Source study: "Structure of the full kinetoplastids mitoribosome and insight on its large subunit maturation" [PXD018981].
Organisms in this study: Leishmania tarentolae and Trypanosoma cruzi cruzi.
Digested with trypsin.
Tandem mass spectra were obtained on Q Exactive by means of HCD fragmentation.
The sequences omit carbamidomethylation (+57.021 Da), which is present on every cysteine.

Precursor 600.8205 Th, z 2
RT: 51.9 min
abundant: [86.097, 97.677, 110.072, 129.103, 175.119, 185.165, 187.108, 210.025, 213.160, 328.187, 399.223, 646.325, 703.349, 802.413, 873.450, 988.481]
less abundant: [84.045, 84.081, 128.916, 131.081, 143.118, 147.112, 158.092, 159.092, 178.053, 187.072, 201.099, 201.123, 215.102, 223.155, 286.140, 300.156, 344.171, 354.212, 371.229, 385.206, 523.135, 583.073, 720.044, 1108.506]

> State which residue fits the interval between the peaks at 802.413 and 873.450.
Gap: 71.037 | Match: alanine (A) | Residue mass: 71.037

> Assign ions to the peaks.
175.119 is y1 +R | 646.325 is y6 | 703.349 is y7 +G | 802.413 is y8 +V | 873.450 is y9 +A | 988.481 is y10 +D | 213.160 is b2 +VL | 328.187 is b3 +D | 399.223 is b4 +A | 158.092 is y1-NH3 | 185.165 is a2 | 371.229 is a4 | 187.072 is int(DA) | 286.140 is int(DAV) | 300.156 is int(LDA) | 86.097 is imm L/I

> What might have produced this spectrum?
VLDAVGSNGNVR (almost certain, 99%)

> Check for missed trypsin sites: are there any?
Missed cleavages: none.

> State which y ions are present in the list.
y1, y6, y7, y8, y9 and y10.

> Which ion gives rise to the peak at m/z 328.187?
The peak at m/z 328.187 comes from b3, that is, the first 3 residues (VLD), charge 1+.

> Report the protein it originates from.
Uncharacterized protein (LtaPh_2803300, A0A640KR55, Leishmania tarentolae), residues 158 to 169.